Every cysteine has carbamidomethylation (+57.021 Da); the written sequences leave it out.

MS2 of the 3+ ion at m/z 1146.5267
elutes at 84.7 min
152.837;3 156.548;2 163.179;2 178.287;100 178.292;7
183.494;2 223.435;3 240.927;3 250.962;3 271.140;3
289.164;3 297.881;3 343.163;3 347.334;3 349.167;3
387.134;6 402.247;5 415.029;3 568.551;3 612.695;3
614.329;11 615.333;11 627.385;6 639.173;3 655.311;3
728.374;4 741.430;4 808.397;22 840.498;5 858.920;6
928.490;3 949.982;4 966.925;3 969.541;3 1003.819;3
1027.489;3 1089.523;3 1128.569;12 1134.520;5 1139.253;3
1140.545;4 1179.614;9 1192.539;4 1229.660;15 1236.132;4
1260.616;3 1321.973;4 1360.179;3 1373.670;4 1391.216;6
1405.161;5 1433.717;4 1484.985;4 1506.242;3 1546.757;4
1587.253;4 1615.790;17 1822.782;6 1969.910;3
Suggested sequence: NDLSYAGNFLNMM(+15.99)FSTPCEPYEVNPILER
Confidence: low, 50%
Other possibilities: NDLSYAGNFLNM(+15.99)MFSTPCEPYEVNPILER - low, 40%
The site of the modification is ambiguous.
Protein: Citrate synthase (gltA, P0ABH7) | Position in protein: 190-218 | Observed mass: 3436.558 Da
Annotated peaks for the leading candidate:
- 343.163: b3
- 387.134: PCE internal
- 615.333: y10++
- 627.385: y5
- 741.430: y6
- 808.397: y13++
- 840.498: y7
- 858.920: y14++
- 969.541: y8
- 1192.539: b11-NH3
- 1229.660: y10
- 1615.790: y13
- 1822.782: b16
Further peaks fit a co-eluting peptide: GTSVYFPSQVIPM(+15.99)LPEVLSNGLCSLNPQVDR (3+, m/z 1145.24): y5 614.329, b6 655.311, y6 728.374, y8 928.490, b11 1179.614

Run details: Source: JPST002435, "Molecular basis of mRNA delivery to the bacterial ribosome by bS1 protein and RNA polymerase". The origin of the sample is Escherichia coli. Sample details: fraction: peptide SEC fraction 6. The proteins had been digested by trypsin. Run on Orbitrap Fusion Lumos, fragmented with HCD.